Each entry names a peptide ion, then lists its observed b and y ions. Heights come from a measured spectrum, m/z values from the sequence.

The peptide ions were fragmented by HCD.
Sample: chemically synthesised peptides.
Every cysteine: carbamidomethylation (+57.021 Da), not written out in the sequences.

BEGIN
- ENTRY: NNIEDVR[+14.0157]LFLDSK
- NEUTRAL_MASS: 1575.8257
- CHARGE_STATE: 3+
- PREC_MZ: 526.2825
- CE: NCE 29
idx	Mass	rel_int	annotation
1	618.335	100	y10(2+)
2	674.877	82	y11(2+)
3	496.300	73	y8(2+)
4	234.145	71	y2
5	553.814	47	y9(2+)
6	609.324	40	y5
7	229.093	37	b2
8	731.899	19	y12(2+)
9	342.177	11	b3
10	147.113	9	y1
11	462.256	7	y4
12	349.172	5	y3
13	446.766	5	y7(2+)
14	1235.663	2	y10
END

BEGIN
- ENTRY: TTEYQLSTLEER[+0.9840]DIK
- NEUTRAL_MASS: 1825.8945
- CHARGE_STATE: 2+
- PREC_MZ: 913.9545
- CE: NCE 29
idx	Mass	rel_int	annotation
1	1091.558	100	y9
2	1204.642	64	y10
3	332.145	42	b3
4	1004.526	33	y8
5	790.394	25	y6
6	375.224	24	y3
7	1332.701	24	y11
8	203.103	19	b2
9	903.478	19	y7
10	736.351	18	b6
11	623.267	17	b5
12	260.197	15	y2
13	495.209	15	b4
14	661.352	14	y5
15	147.113	13	y1
16	532.309	12	y4
17	1495.764	12	y12
END

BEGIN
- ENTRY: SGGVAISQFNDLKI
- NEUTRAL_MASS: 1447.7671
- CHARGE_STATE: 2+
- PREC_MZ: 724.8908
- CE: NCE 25
idx	Mass	rel_int	annotation
1	964.510	100	y8
2	372.188	66	b5
3	1148.631	64	y10
4	1077.594	47	y9
5	301.151	36	b4
6	485.272	30	b6
7	260.197	28	y2
8	202.082	22	b3
9	749.419	16	y6
10	877.478	13	y7
11	602.351	11	y5
12	1189.585	9	b12
13	373.281	8	y3
14	488.308	7	y4
15	1076.501	6	b11
16	572.304	5	b7
17	574.819	3	y10(2+)
18	700.362	3	b8
19	847.431	3	b9
20	145.061	2	b2
21	539.301	2	y9(2+)
22	624.353	2	y11(2+)
23	652.864	1	y12(2+)
24	659.344	1	b13(2+)
25	961.474	1	b10
END

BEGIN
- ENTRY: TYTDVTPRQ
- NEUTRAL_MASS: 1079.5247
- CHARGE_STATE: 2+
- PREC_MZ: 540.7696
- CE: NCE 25
idx	Mass	rel_int	annotation
1	816.421	100	y7
2	265.118	33	b2
3	501.278	33	y4
4	715.373	26	y6
5	400.230	20	y3
6	600.346	13	y5
7	366.166	6	b3
8	408.714	6	y7(2+)
9	481.193	5	b4
10	580.261	5	b5
11	490.246	4	y8(2+)
12	934.463	4	b8
END

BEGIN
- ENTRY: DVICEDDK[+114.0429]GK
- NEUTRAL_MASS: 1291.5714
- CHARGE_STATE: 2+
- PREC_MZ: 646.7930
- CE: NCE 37
idx	Mass	rel_int	annotation
1	965.399	100	y7
2	215.103	71	b2
3	805.369	54	y6
4	446.272	43	y3
5	676.326	40	y5
6	1078.483	27	y8
7	561.299	24	y4
8	204.134	15	y2
9	483.203	11	y7(2+)
10	328.187	8	b3
11	147.113	5	y1
END

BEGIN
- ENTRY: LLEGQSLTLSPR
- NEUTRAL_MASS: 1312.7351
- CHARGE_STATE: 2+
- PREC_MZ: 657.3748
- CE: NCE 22
idx	Mass	rel_int	annotation
1	1087.574	100	y10
2	359.204	75	y3
3	227.175	72	b2
4	958.532	71	y9
5	773.452	65	y7
6	544.291	60	y10(2+)
7	573.336	60	y5
8	272.172	35	y2
9	600.833	29	y11(2+)
10	686.420	29	y6
11	356.218	28	b3
12	472.288	23	y4
13	541.298	21	b5
14	901.510	19	y8
15	955.546	18	b9
16	628.330	11	b6
17	741.414	11	b7
18	1042.578	10	b10
19	842.462	9	b8
20	413.239	7	b4
21	1200.658	3	y11
22	175.119	2	y1
23	451.259	2	y8(2+)
24	479.769	1	y9(2+)
END

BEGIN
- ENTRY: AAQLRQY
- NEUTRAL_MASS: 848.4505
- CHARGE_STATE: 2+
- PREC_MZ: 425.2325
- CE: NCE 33
idx	Mass	rel_int	annotation
1	707.383	100	y5
2	579.325	92	y4
3	136.074	58	Y immonium
4	466.241	37	y3
5	143.081	35	b2
6	778.421	30	y6
7	182.081	12	y1
8	540.325	9	b5
9	271.140	8	b3
10	668.384	5	b6
11	310.140	4	y2
12	354.195	3	y5(2+)
END